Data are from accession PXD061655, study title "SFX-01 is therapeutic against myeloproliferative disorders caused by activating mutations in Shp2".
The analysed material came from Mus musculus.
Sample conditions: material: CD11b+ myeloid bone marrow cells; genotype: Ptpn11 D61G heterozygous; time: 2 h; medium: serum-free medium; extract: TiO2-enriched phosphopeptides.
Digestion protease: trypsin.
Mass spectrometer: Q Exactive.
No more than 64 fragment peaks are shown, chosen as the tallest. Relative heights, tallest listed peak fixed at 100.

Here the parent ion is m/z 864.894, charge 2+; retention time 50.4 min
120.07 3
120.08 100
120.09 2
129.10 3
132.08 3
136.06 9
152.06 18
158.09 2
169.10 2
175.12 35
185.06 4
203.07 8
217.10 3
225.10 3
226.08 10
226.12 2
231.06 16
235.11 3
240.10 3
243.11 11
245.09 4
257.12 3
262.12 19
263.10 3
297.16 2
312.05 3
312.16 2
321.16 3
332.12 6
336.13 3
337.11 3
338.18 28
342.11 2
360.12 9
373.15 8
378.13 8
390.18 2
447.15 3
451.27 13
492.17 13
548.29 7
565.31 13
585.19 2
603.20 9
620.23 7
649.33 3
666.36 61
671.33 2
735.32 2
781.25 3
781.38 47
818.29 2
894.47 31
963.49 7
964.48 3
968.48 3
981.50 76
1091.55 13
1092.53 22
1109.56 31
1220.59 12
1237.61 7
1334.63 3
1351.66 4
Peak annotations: 175.12 y1 | 338.18 y2 | 451.27 y3 | 565.31 y4 | 666.36 y5 | 781.38 y6 | 894.47 y7 | 981.50 y8 | 1109.56 y9 | 1237.61 y10 | 1351.66 y11 | 231.06 b2 | 378.13 b3 | 492.17 b4 | 620.23 b5 | 158.09 y1-NH3 | 321.16 y2-NH3 | 548.29 y4-NH3 | 649.33 y5-NH3 | 963.49 y8-H2O | 964.48 y8-NH3 | 1091.55 y9-H2O | 1092.53 y9-NH3 | 1220.59 y10-NH3 | 1334.63 y11-NH3 | 360.12 b3-H2O | 603.20 b5-NH3 | 818.29 b7-NH3 | 203.07 a2 | 235.11 int(DF-CO) | 243.11 int(NQ) | 257.12 int(QQ) | 262.12 int(FN) | 263.10 int(DF) | 390.18 int(FNQ) | 120.08 F immonium
Interpretation: DDFNQQSLDTNLYR - firm
Modifications: none
Formula: C73H109N21O28
Share of listed intensity explained: 85%
Backbone bonds with an ion: 12 of 13
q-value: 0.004
Precursor neutral mass: 1727.773 Da